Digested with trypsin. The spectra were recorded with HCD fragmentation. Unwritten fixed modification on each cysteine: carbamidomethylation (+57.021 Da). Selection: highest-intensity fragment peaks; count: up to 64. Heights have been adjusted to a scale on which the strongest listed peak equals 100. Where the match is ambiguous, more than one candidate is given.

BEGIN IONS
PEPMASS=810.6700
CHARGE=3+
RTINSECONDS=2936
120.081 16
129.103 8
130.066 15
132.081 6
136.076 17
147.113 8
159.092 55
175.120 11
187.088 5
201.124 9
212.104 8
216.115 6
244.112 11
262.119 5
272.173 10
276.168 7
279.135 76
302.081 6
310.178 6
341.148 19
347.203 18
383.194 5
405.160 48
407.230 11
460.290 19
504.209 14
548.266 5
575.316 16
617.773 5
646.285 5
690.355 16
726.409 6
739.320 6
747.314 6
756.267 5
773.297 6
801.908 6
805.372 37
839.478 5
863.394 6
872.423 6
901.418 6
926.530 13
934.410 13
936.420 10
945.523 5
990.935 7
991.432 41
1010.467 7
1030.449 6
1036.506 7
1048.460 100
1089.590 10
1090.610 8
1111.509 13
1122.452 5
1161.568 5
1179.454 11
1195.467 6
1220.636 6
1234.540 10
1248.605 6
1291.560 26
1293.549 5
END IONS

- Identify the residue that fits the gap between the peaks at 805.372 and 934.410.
  Subtraction gives 129.038, which matches the residue mass of glutamate (E) (129.043).

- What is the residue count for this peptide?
  Residues: 21.

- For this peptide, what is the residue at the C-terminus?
  That is arginine (R).

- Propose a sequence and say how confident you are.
    MNGFPNEYWGWGGEDDDIATR, 90%

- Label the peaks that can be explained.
  175.12 -> y1; 276.17 -> y2; 347.20 -> y3; 460.29 -> y4; 575.32 -> y5; 805.37 -> y7; 934.41 -> y8; 991.43 -> y9; 1048.46 -> y10; 1234.54 -> y11; 617.77 -> y11^2; 1291.56 -> y12; 646.29 -> y12^2; 739.32 -> y13^2; 990.94 -> y17^2; 1030.45 -> y10-18; 773.30 -> b7-17; 1122.45 -> b9-17; 1179.45 -> b10-17; 212.10 -> internal PN; 341.15 -> internal PNE; 504.21 -> internal PNEY; 747.31 -> internal PNEYWG; 120.08 -> imm(F); 136.08 -> imm(Y); 159.09 -> imm(W)